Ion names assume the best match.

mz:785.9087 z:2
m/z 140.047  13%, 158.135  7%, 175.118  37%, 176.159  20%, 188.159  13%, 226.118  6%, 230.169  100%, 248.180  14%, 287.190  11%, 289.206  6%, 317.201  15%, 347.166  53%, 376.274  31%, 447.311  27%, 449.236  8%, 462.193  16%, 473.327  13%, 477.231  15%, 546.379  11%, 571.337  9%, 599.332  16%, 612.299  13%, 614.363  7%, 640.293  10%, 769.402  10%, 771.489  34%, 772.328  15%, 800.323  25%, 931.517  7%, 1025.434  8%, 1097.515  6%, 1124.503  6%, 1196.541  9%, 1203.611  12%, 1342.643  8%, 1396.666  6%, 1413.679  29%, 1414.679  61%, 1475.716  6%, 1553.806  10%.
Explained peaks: 230.169 [intact tag] | 289.206 [a1] | 317.201 [b1] | 376.274 [y1] | 447.311 [y2] | 449.236 [a2] | 477.231 [b2] | 546.379 [y3] | 612.299 [a3] | 640.293 [b3] | 771.489 [y5] | 772.328 [a4] | 800.323 [b4] | 931.517 [y6] | 1025.434 [b6] | 1124.503 [b7]
Top candidate: (+229.16)-SC(+57.02)YC(+57.02)PQVAK(+229.16) [0.99]
Mods: a TMT 6/10/11-plex tag on the N-terminus, carbamidomethylation on C2, carbamidomethylation on C4 and a TMT 6/10/11-plex tag on K9
Formula: C62[13C]8H113N15[15N]2O19S2
Mass error: -1.3 ppm
Share of listed intensity explained: 46%
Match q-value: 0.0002
Observed mass: 1569.803 Da
Order not shown by the fragments: P5-Q6

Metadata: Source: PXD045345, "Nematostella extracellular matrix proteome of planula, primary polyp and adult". Species sampled: Nematostella vectensis. Sample details: material: decellularized mesoglea (extracellular matrix). Digestion protease: trypsin. Mass spectrometer: Q Exactive.